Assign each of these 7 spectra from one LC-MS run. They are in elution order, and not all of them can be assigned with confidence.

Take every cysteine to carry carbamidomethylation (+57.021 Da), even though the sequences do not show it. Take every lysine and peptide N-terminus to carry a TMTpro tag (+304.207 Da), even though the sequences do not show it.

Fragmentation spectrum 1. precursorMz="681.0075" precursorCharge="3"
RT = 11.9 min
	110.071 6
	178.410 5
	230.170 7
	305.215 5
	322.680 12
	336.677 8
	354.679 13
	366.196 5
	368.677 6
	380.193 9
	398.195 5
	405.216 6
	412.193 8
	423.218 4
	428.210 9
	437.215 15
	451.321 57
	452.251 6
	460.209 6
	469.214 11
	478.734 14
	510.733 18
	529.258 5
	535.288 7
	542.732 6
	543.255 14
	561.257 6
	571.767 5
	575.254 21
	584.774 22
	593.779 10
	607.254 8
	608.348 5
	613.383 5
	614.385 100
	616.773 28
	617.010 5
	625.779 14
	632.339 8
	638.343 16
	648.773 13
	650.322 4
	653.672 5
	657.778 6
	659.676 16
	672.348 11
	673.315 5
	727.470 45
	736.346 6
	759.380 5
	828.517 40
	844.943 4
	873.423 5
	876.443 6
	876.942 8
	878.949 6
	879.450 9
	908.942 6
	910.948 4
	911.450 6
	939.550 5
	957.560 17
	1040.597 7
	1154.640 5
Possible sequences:
1. M[Dioxidation]MHSNM[Oxidation]ETLYK [moderate, 70%]
2. MM[Dioxidation]HSNM[Oxidation]ETLYK [very low, 20%]
The doubt is over which residue is modified.
Fragment assignments for the leading candidate:
614.385: y2
451.321: y1
727.470: y3
828.517: y4
957.560: y5
659.676: precursor-CH4SO^3
648.773: b8-H2O^2
469.214: b5^2
607.254: b7^2
412.193: b4^2
1040.597: y6-CH4SO
460.209: b5-H2O^2
542.732: b6^2
736.346: b3
657.778: b8^2
368.677: b3^2
110.071: imm(H)
1154.640: y7-CH4SO
939.550: y5-H2O
305.215: tag ion

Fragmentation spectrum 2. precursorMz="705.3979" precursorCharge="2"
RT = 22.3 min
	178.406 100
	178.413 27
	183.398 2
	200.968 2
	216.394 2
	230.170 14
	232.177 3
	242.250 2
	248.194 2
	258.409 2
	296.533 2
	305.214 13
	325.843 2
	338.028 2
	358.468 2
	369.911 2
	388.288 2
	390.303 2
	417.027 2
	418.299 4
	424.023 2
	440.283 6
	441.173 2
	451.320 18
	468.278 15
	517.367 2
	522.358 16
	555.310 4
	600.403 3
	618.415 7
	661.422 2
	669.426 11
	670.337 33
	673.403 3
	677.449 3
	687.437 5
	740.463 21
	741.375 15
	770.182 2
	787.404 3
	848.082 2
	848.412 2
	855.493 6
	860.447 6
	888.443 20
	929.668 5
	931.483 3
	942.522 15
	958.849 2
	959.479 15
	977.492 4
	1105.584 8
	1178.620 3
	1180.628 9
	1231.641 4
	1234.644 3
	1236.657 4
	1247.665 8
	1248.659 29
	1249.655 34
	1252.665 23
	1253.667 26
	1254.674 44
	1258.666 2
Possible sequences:
1. YSDAFAK [very high, 99%]
Fragment assignments:
670.337: b3
740.463: y4
888.443: b5
451.320: y1
522.358: y2
942.522: y6
741.375: b4
959.479: b6
468.278: b1
305.214: tag ion
669.426: y3
855.493: y5
440.283: a1
860.447: a5
555.310: b2
931.483: a6

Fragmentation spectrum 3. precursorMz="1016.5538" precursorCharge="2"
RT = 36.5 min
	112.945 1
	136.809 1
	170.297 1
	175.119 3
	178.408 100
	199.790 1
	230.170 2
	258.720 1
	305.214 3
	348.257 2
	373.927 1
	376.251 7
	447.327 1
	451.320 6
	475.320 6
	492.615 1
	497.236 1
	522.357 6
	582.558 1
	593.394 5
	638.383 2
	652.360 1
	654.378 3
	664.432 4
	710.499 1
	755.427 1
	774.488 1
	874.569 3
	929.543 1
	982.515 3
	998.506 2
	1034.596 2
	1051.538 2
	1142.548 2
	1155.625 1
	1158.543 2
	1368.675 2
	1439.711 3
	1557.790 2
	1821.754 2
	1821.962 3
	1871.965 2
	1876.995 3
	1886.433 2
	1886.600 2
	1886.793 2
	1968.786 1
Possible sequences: unidentified

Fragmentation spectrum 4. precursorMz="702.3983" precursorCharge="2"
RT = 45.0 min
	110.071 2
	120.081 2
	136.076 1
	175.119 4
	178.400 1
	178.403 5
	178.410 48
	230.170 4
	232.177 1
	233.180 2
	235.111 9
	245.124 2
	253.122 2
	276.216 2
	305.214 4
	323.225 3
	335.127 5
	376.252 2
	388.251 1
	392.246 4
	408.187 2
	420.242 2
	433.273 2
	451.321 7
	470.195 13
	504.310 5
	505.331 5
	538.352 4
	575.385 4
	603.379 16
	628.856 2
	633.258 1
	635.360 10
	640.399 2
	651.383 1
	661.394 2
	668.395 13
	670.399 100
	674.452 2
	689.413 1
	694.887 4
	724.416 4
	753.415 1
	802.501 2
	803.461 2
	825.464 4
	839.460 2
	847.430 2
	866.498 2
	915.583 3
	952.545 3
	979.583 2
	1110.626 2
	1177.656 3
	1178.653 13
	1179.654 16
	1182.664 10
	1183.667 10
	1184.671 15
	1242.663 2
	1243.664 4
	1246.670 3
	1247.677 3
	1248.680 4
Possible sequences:
1. M[Oxidation]LSTILYSR [high, 90%]
Fragment assignments:
670.399: precursor-CH4SO^2
175.119: y1
305.214: tag ion
915.583: b6-CH4SO
952.545: y8
245.124: y2-NH3
839.460: y7
802.501: b5-CH4SO
866.498: b5
408.187: y3-NH3
979.583: b6
136.076: imm(Y)
689.413: b4-CH4SO
753.415: b4
651.383: y5

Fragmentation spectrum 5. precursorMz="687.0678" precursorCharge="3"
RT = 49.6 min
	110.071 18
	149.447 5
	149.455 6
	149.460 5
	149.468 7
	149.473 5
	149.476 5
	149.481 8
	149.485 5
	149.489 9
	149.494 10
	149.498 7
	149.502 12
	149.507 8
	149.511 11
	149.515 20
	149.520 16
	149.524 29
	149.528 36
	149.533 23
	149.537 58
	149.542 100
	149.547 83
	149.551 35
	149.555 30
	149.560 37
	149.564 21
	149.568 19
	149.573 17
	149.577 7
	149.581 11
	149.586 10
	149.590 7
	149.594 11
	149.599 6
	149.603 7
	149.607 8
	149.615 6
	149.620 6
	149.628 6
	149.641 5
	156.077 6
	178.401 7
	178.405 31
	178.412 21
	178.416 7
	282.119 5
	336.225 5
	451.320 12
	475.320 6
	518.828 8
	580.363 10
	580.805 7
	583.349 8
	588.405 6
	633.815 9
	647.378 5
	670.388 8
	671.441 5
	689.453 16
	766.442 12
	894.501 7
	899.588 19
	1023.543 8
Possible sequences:
1. GIITPIHEQWEK [very high, 99%]
Fragment assignments:
899.588: b6
110.071: imm(H)
689.453: b4
766.442: y3
451.320: y1
580.363: y2
518.828: b7^2
1023.543: y5
583.349: b8^2
580.805: y6^2
894.501: y4
588.405: b3
475.320: b2
647.378: b9^2
671.441: b4-H2O

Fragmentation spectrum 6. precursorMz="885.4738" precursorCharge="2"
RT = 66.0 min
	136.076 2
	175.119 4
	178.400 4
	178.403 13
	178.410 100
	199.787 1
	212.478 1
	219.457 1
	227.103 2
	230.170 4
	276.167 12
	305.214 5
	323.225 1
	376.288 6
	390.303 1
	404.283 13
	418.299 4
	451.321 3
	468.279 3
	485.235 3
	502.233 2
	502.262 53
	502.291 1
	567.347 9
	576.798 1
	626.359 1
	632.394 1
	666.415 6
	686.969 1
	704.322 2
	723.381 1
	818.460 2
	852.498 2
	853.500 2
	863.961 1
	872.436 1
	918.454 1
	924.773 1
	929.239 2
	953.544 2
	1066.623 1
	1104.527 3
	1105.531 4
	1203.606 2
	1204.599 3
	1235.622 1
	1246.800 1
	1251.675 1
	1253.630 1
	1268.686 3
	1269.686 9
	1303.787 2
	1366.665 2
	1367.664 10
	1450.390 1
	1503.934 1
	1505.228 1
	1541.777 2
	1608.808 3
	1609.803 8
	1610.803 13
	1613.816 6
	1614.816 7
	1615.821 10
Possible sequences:
1. VYVWTLSDPETR [very high, 99%]
Fragment assignments:
502.262: y4
404.283: b1
276.167: y2
567.347: b2
666.415: b3
376.288: a1
305.214: tag ion
175.119: y1
1105.531: y9 isotope
1268.686: b8
485.235: y4-NH3
1104.527: y9
1366.665: y11
953.544: b5
136.076: imm(Y)
852.498: b4
1203.606: y10
704.322: y6
918.454: y8
1066.623: b6

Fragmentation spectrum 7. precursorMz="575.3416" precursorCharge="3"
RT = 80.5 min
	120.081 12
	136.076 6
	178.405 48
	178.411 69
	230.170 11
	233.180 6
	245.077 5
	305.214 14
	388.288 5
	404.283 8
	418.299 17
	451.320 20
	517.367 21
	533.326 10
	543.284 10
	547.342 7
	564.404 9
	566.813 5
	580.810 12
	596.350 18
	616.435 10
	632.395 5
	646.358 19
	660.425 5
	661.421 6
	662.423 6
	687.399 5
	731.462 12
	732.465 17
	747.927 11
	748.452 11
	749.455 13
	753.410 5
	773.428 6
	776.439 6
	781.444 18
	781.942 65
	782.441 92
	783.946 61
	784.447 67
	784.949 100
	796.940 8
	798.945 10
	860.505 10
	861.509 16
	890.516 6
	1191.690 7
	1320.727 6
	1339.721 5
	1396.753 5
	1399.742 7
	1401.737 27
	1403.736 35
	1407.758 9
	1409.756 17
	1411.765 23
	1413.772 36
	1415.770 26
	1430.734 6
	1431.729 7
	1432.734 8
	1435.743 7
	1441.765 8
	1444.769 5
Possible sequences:
1. VEVYLTELK with a sodium ion in place of a proton (+21.982 Da) (unlocalised) [very low, 35%]
Fragment assignments:
451.320: y1
596.350: y7^2
305.214: tag ion
533.326: b2
564.404: y2
404.283: b1
1191.690: y7
136.076: imm(Y)
1320.727: y8
632.395: b3

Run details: Species sampled: Homo sapiens. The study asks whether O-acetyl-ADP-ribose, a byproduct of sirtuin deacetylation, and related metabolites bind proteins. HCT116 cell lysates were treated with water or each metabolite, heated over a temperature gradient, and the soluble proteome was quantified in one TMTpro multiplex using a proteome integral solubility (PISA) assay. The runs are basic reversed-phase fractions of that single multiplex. The sample: strain: HCT116; material: cell lysate; extract: soluble fraction after 48-58 °C heat gradient; multiplexed treatments: water control, O-acetyl-ADP-ribose, ADP-ribose, nicotinamide, NAD, AMP (1 mM each). Peptides were produced with trypsin as the protease. Recorded with HCD fragmentation (instrument: Orbitrap Fusion Lumos).